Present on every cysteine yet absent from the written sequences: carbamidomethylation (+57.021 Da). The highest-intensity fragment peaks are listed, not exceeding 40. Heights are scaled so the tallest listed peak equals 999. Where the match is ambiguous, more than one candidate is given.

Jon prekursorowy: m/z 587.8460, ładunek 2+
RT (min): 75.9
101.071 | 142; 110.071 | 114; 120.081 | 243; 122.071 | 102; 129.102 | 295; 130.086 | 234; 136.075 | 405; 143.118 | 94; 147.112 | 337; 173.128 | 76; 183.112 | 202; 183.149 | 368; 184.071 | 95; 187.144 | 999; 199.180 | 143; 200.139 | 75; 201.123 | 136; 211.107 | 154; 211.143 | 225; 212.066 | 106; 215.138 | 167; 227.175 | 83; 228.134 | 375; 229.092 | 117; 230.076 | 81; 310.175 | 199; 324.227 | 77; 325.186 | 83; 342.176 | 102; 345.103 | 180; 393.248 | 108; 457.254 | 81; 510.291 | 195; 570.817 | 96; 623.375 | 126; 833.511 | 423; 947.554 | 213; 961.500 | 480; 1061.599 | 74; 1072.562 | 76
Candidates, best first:
* INNPIISLYK (99%)
Mods: none; Formula: C55H91N13O15; Calculated monoisotopic mass: 1173.6758 Da; Mass error: +1.4 ppm; Share of listed intensity explained: 43%; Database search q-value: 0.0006; Source protein: Hypoxia up-regulated protein 1 (Bm5992, A0A0H5SB56); Position in protein: 166-175; Neutral mass: 1173.677 Da; Residues whose order the peaks leave open: P4-I5, S7-L8
Labelled peaks: 147.112 = y1; 310.175 = y2; 510.291 = y4; 623.375 = y5; 833.511 = y7; 947.554 = y8; 1061.599 = y9; 228.134 = b2; 342.176 = b3; 129.102 = y1-H2O; 130.086 = y1-NH3; 211.107 = b2-NH3; 200.139 = a2; 324.227 = int. PII; 325.186 = int. NPI; 136.075 = imm. Y

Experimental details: Sample species: Brugia malayi. The sample: material: microfilariae; time: microfilariae; treatment: PNGase F deglycosylation in 18O water; extract: total tryptic peptides (no enrichment). For digestion, trypsin was used. Data were collected with HCD fragmentation on Q Exactive.